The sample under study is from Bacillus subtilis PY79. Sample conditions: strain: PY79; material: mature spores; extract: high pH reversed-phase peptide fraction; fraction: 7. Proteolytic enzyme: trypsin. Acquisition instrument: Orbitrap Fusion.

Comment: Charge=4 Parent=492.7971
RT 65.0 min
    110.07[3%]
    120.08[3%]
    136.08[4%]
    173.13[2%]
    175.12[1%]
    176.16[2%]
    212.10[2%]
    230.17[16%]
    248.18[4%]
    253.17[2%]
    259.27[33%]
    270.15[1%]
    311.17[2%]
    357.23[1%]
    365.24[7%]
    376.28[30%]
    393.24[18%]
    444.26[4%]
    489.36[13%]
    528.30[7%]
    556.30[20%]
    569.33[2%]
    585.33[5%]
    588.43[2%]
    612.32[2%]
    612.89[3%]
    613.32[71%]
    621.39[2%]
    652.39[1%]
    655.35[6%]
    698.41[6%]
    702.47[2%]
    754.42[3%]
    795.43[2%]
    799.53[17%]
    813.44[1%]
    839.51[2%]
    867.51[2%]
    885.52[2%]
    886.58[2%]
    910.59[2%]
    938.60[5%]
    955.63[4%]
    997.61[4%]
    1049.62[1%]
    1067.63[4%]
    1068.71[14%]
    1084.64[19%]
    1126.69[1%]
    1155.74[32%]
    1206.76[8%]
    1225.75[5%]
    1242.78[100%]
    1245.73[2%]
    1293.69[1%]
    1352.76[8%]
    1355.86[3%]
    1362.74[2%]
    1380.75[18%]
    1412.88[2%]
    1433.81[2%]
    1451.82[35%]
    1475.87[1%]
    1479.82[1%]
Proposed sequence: [TMT6plex]-YYGISSIRPNVIK[TMT6plex], high
Mods: a TMT 6/10/11-plex tag on the N-terminus and a TMT 6/10/11-plex tag on K13; Calculated mass: 1967.1610 Da; Precursor error: -0.9 ppm; Intensity explained: 78%; Organism: Bacillus subtilis
Peak identities:
- 136.08: immonium Y
- 212.10: int PN
- 230.17: tag ion
- 311.17: int PNV
- 357.23: int SIR
- 365.24: a1
- 376.28: y1
- 393.24: b1
- 444.26: int SSIR
- 489.36: y2
- 528.30: a2
- 556.30: b2
- 585.33: b8²⁺
- 588.43: y3
- 612.89: y9-H2O²⁺
- 613.32: b3
- 702.47: y4
- 795.43: b5-H2O
- 799.53: y5
- 813.44: b5
- 938.60: y6-NH3
- 955.63: y6
- 1068.71: y7
- 1155.74: y8
- 1225.75: y9-NH3
- 1242.78: y9
- 1352.76: a10
- 1355.86: y10
- 1362.74: b10-H2O
- 1380.75: b10
- 1412.88: y11
- 1451.82: a11
- 1479.82: b11